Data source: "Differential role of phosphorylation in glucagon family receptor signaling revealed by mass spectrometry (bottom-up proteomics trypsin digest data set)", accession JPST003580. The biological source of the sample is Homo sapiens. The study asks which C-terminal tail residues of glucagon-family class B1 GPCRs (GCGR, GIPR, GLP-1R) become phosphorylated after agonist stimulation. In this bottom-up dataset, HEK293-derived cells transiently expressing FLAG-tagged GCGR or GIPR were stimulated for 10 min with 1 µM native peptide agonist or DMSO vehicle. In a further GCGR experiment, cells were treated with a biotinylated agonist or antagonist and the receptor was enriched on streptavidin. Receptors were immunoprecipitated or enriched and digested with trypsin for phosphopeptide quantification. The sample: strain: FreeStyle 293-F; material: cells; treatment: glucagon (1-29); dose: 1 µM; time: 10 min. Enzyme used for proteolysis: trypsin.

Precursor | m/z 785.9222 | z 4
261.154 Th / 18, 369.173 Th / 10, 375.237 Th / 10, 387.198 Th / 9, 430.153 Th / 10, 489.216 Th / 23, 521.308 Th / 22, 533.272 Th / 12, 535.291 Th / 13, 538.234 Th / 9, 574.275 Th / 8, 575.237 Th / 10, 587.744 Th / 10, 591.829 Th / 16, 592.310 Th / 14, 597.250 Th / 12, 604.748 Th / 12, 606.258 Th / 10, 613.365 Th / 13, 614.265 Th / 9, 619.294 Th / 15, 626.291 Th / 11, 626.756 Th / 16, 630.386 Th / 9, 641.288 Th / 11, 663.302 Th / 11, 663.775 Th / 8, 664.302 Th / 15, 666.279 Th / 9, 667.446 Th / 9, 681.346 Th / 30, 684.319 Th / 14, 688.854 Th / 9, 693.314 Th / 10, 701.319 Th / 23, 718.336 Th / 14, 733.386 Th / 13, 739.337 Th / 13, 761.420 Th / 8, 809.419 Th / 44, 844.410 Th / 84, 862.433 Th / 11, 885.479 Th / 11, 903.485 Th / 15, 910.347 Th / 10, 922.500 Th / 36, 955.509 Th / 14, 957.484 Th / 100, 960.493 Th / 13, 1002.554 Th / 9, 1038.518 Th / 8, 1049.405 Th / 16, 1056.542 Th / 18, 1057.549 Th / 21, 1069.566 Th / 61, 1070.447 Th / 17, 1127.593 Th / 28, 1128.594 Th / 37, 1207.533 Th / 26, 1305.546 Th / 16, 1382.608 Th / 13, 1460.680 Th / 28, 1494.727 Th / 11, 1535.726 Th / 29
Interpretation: SAKLFFDLFLSSFQGLLVAVLYC(cam)FLNK
Conf.: 90%
Molecular formula: C153H230N32O37S | Monoisotopic mass: 3139.6820 Da | Intensity explained: 46% | Bonds covered: 11 of 26 | Taxon: Homo sapiens | Residues whose order the peaks leave open: S1-D7, S11-V18, F24-L25, N26-K27
Matched peaks:
261.154	y2
521.308	y4
535.291	b9(2+)
591.829	b10(2+)
664.302	y5-17
681.346	y5
809.419	b7
844.410	y6
922.500	b8
957.484	y7
1056.542	y8
1057.549	y8 isotope
1069.566	b9
1127.593	y9
1128.594	y9 isotope